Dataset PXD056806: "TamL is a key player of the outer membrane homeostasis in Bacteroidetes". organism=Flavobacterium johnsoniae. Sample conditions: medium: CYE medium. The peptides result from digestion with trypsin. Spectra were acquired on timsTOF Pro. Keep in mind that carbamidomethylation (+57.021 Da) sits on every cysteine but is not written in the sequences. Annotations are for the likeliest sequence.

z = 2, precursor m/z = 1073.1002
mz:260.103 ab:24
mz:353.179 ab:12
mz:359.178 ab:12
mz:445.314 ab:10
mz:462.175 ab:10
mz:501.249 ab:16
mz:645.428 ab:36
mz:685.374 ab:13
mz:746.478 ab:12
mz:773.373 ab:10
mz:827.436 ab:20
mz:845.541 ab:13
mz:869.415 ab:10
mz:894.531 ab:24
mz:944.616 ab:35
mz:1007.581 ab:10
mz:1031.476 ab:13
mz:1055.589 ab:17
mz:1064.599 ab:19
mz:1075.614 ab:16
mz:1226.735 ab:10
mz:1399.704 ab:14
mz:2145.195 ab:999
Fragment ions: 445.31 y4, 645.43 y6, 746.48 y7, 845.54 y8, 944.62 y9, 1007.58 y20++, 260.10 b2, 359.18 b3, 501.25 b5, 869.42 b9-NH3, 1064.60 parent-NH3++, 2145.20 parent
Shortlist:
1. MQVAASNALSEVVVTSLGIKK: 99%
Elemental formula: C93H165N25O30S
Calculated monoisotopic mass: 2144.1875 Da
Explained intensity: 88%
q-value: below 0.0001
Protein match: SusC-like TonB-dependent receptor (Fjoh_4559, A5FB67)
Position in protein: 92-112
Observed mass: 2144.186 Da